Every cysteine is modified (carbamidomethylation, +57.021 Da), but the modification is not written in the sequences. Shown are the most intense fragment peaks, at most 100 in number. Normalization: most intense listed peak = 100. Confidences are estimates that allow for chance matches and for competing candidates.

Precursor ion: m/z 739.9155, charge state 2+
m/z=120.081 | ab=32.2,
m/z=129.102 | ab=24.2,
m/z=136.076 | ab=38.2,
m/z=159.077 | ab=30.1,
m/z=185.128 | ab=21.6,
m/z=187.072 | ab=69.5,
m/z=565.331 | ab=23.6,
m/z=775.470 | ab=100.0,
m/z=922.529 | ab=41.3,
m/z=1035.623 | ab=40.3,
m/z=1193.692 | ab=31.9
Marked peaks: 565.33 -> y5, 775.47 -> y7 +PL, 922.53 -> y8 +F, 1035.62 -> y9 +L, 1193.69 -> y11 +SA, 187.07 -> b2 +DA, 129.10 -> y1-H2O, 159.08 -> a2, 185.13 -> int(AL), 120.08 -> imm(F), 136.08 -> imm(Y)
First choice: DAVSALFPLAYALK
Assignment confidence: very likely
Runners-up: none in contention
Modified residues: none | Molecular formula: C71H111N15O19 | Explained intensity: 100% | Cleavages seen: 6 of 13 | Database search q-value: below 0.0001 | Precursor neutral mass: 1477.816 Da

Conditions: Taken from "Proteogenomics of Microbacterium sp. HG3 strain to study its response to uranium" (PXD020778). The material is from Microbacterium sp. Experimental condition: strain: HG3. The proteins underwent trypsin digestion. Acquired on Q Exactive HF.